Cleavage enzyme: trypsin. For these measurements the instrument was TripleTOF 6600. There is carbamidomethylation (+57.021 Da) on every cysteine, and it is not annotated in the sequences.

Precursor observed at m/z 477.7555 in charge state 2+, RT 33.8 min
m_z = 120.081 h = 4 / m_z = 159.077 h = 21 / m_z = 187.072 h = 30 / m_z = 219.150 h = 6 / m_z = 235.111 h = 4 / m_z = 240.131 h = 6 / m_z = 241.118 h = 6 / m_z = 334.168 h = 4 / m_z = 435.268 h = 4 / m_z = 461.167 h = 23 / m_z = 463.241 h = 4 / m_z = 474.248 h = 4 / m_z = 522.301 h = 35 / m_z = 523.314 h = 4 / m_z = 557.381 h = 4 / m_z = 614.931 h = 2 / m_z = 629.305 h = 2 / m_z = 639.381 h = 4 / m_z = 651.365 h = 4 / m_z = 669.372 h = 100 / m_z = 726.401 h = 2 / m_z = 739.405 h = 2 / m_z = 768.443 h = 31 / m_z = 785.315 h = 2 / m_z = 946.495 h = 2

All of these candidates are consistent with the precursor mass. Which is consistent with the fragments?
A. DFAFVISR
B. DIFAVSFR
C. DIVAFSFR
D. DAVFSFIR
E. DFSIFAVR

D (DAVFSFIR). Per candidate, the matched b and y ions number 0 for A, 1 for B, 1 for C, 5 for D and 0 for E.

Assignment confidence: very high, 99%
Annotation:
| m/z | ion |
|---|---|
| 435.268 | y3 |
| 522.301 | y4 |
| 669.372 | y5 |
| 768.443 | y6 |
| 187.072 | b2 |
| 651.365 | y5-H2O |
| 159.077 | a2 |
| 120.081 | F immonium |